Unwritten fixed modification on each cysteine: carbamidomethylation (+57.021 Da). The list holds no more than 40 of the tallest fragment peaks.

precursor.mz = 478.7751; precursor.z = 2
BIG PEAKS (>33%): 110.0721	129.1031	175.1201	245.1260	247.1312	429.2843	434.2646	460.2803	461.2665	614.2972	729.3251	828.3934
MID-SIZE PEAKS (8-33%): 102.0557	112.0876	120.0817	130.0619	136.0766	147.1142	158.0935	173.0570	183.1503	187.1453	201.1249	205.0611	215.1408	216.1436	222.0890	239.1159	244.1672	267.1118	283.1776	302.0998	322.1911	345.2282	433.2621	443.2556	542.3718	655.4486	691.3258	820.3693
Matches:
1. N[Deamidated]GELLPGKK (more likely than not, 70%)
Observed mass: 955.536 Da
Assigned peaks:
102.06 imm. E
129.10 y1-H2O
147.11 y1
173.06 b2
215.14 y4++
302.10 b3
429.28 y4
542.37 y5
655.45 y6

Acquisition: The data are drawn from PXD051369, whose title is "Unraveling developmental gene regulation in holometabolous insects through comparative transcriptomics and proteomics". The sample derives from Bombyx mori. Sample details: material: whole animal; time: egg, freshly laid (white); stage: egg. Enzyme used for proteolysis: trypsin. Acquisition: HCD on Orbitrap Exploris 480.